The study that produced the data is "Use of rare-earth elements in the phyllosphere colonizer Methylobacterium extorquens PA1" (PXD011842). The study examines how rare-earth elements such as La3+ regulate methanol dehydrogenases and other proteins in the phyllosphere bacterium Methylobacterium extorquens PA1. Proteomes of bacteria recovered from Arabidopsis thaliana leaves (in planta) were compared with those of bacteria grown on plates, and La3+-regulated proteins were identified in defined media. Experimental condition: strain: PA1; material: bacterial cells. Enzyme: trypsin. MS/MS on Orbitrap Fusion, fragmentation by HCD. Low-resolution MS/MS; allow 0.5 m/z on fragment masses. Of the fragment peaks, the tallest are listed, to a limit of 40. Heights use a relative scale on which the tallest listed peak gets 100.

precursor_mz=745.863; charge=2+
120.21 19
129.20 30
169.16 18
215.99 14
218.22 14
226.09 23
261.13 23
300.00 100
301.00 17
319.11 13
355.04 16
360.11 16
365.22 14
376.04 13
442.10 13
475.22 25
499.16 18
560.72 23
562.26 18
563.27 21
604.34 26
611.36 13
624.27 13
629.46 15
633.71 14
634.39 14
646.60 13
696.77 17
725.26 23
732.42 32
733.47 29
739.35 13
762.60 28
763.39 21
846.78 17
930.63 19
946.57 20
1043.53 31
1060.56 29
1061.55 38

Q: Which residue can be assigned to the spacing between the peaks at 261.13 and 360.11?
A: Gap: 98.98 | Match: valine (V) | Residue mass: 99.07

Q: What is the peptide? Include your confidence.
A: ADLMNTIQEDVNK, probability 0.99

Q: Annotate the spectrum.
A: 261.13 [y2], 360.11 [y3], 475.22 [y4], 604.34 [y5], 732.42 [y6], 946.57 [y8], 1060.56 [y9], 300.00 [b3], 129.20 [y1-H2O], 1043.53 [y9-NH3], 169.16 [b2-H2O]

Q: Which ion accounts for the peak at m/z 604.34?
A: m/z 604.34 represents y5, namely the last 5 residues (EDVNK), charge 1+.

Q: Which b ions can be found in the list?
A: b3.

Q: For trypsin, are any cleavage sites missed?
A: The peptide contains none.